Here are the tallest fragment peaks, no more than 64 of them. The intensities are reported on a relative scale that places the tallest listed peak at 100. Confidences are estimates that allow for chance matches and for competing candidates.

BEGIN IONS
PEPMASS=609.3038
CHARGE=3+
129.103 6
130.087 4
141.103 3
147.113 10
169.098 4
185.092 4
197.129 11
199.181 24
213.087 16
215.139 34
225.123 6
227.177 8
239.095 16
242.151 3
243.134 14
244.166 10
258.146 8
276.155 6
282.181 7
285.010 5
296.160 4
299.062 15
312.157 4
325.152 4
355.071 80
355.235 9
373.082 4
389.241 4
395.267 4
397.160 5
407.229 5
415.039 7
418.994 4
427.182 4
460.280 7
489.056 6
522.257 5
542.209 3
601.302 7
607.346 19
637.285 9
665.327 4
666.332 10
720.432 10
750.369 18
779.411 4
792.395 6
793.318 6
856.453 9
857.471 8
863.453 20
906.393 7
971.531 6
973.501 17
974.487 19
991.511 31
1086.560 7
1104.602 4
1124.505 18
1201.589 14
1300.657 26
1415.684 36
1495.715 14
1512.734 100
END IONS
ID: ELAPDVDDNHLFALEK - high
Monoisotopic mass: 1824.8894 Da; Error: +0.1 ppm; Backbone bonds with an ion: 13 of 15; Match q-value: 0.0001; Species: Trichoplusia ni; Neutral mass: 1824.890 Da; Residues whose order the peaks leave open: E1-L2, N9-H10
Peak labels:
* 129.103 = y1-H2O
* 130.087 = y1-NH3
* 141.103 = internal-AP-CO
* 147.113 = y1
* 169.098 = internal-AP
* 185.092 = internal-PD-CO
* 213.087 = internal-PD
* 215.139 = a2
* 225.123 = b2-H2O
* 243.134 = b2
* 258.146 = y2-H2O
* 276.155 = y2
* 282.181 = internal-LAP
* 296.160 = b3-H2O
* 312.157 = internal-PDV
* 389.241 = y3
* 427.182 = internal-PDVD
* 460.280 = y4
* 542.209 = internal-PDVDD
* 601.302 = y10^2+
* 607.346 = y5
* 720.432 = y6
* 792.395 = y14^2+
* 971.531 = y8
* 1086.560 = y9
* 1201.589 = y10
* 1300.657 = y11
* 1415.684 = y12
* 1495.715 = y13-NH3
* 1512.734 = y13

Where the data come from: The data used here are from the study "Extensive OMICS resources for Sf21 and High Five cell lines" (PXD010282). The study covers Spodoptera frugiperda and Trichoplusia ni. The sample: strain: High Five; material: cells; extract: tryptic peptides, high pH reversed-phase prefractionated; method: MaxQuant Andromeda peak list, HCD FTMS. Digestion: trypsin. The software merged each recognised isotope cluster into one peak at charge 1.